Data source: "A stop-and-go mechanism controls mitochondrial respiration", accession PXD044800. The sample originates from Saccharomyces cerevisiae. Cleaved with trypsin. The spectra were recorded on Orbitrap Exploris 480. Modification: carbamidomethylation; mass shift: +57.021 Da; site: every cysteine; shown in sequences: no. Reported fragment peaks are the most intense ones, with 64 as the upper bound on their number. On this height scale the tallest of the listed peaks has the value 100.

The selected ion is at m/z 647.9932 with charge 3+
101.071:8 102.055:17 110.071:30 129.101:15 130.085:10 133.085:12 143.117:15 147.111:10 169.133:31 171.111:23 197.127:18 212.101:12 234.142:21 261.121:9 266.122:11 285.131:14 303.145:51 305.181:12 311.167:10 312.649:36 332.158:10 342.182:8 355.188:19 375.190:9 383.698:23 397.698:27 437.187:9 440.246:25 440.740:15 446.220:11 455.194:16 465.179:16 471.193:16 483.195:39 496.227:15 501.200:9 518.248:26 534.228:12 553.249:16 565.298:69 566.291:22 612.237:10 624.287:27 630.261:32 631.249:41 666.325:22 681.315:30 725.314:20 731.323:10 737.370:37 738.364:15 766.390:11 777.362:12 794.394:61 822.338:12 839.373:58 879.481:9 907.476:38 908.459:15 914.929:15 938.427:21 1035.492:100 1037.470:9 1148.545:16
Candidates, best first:
1) LGPNFHQIPVNCPYASK (0.99)
Modifications: only the fixed ones
Elemental formula: C88H132N24O24S
Monoisotopic mass: 1940.9567 Da
Explained intensity: 60%
Species: Saccharomyces cerevisiae
Neutral mass: 1940.958 Da
Order taken from the database: P3-H6, P13-Y14
Annotated peaks:
imm(Q)	101.071
imm(H)	110.071
y1-H2O	129.101
y1-NH3	130.085
a2	143.117
y1	147.111
internal-PV-CO	169.133
b2	171.111
internal-PV	197.127
internal-PN	212.101
y2	234.142
internal-PY	261.121
internal-HQ	266.122
internal-FH	285.131
y3	305.181
internal-PVN	311.167
internal-PYA	332.158
b7^2	397.698
internal-PNFH	496.227
y9^2	518.248
y5	565.298
internal-PNFHQ	624.287
b6	666.325
y6	725.314
internal-PNFHQI	737.370
a7	766.390
b7-NH3	777.362
b7	794.394
y7-NH3	822.338
y7	839.373
a8	879.481
b8	907.476
y16^2	914.929
y8	938.427
y9	1035.492